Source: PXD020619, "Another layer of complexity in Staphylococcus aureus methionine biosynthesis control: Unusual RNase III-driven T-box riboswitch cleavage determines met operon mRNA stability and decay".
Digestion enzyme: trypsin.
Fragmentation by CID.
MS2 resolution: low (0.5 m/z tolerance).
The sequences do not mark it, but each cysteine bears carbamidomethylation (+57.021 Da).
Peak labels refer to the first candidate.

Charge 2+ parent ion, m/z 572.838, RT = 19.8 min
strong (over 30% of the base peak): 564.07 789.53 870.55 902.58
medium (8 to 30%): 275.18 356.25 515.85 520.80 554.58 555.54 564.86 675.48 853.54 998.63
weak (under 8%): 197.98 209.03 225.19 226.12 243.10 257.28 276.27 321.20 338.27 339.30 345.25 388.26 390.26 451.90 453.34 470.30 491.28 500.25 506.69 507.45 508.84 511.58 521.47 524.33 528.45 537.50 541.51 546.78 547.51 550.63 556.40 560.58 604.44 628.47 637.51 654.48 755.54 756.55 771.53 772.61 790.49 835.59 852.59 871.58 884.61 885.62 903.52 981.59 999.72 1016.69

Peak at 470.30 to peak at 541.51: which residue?
Observed 71.21, residue mass 71.04, matched to alanine (A).

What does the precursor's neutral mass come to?
Result 1143.661 Da; calc: (m/z − 1.00728) × 2.

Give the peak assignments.
275.18 = y2 +KK | 390.26 = y3 +D | 491.28 = y4 +T | 604.44 = y5 +L | 675.48 = y6 +A | 789.53 = y7 +N | 902.58 = y8 +L | 515.85 = y9^2+ +K | 243.10 = b2 +NK | 356.25 = b3 +L | 470.30 = b4 +N | 541.51 = b5 +A | 654.48 = b6 +L | 755.54 = b7 +T | 870.55 = b8 +D | 998.63 = b9 +K | 257.28 = y2-18 | 771.53 = y7-18 | 884.61 = y8-18 | 225.19 = b2-18 | 226.12 = b2-17 | 453.34 = b4-17 | 524.33 = b5-17 | 852.59 = b8-18 | 853.54 = b8-17 | 981.59 = b9-17 | 564.07 = precursor-18^2+ | 790.49 = y7 isotope | 871.58 = b8 isotope | 903.52 = y8 isotope | 999.72 = b9 isotope

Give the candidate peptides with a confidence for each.
#1 NKLNALTDKK	99%

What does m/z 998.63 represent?
Peak at m/z 998.63, assigned b9: the first 9 residues (NKLNALTDK), charge 1+.

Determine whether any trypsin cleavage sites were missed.
Missed cleavage count: 2; located after K2 and K9.

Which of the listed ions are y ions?
y2, y3, y4, y5, y6, y7, y8 and y9.

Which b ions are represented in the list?
b2, b3, b4, b5, b6, b7, b8 and b9.